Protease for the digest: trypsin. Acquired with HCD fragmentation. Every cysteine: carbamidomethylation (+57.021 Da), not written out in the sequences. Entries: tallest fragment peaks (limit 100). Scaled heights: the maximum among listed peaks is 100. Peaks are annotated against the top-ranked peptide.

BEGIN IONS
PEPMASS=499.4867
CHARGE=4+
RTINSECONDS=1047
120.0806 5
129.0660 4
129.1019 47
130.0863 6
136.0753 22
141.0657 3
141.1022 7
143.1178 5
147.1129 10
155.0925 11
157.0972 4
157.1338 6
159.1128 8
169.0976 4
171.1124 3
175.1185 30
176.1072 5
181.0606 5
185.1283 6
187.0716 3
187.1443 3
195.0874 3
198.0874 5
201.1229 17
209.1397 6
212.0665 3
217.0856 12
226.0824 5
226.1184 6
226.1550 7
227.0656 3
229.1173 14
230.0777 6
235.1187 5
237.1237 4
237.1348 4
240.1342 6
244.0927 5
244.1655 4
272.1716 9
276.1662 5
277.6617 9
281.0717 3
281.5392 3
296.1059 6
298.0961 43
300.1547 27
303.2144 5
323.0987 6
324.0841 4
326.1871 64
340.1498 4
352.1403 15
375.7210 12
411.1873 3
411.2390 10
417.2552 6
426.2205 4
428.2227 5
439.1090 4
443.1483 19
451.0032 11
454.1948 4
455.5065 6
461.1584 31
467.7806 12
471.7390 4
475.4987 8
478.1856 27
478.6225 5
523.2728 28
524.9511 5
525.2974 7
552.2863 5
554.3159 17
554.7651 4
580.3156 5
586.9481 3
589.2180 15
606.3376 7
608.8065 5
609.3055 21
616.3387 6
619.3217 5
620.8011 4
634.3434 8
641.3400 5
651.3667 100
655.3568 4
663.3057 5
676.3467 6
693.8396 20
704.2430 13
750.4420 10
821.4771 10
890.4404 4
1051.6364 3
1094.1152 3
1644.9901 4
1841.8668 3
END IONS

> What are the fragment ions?
129.1019 [y1-H2O], 130.0863 [y1-NH3], 136.0753 [imm(Y)], 143.1178 [int. AV-CO], 147.1129 [y1], 157.1338 [int. LA-CO], 171.1124 [int. AV], 185.1283 [int. LA], 201.1229 [int. DL-CO], 229.1173 [int. DL], 230.0777 [int. DN], 235.1187 [int. PH], 244.0927 [int. QD], 277.6617 [y4++], 298.0961 [b2], 300.1547 [int. DLA], 303.2144 [y2], 326.1871 [y5++], 375.7210 [y6++], 411.2390 [y7++], 417.2552 [y3], 443.1483 [b3-H2O], 461.1584 [b3], 467.7806 [y8++], 525.2974 [y9++], 554.3159 [y4], 580.3156 [y10-H2O++], 589.2180 [b4], 634.3434 [y5-NH3], 651.3667 [y5], 704.2430 [b5], 750.4420 [y6], 821.4771 [y7]

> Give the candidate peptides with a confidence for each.
- HCYQDNQDLAVPHNRK, probability 0.99

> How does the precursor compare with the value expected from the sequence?
The calculated value is m/z 499.4867, and the resulting error is 0.0 ppm.

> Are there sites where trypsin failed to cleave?
1, after R15.

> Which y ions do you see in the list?
y1, y2, y3, y4, y5, y6, y7, y8 and y9.

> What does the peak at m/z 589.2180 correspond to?
For m/z 589.2180, the assignment is b4: the first 4 residues (HCYQ), charge 1+.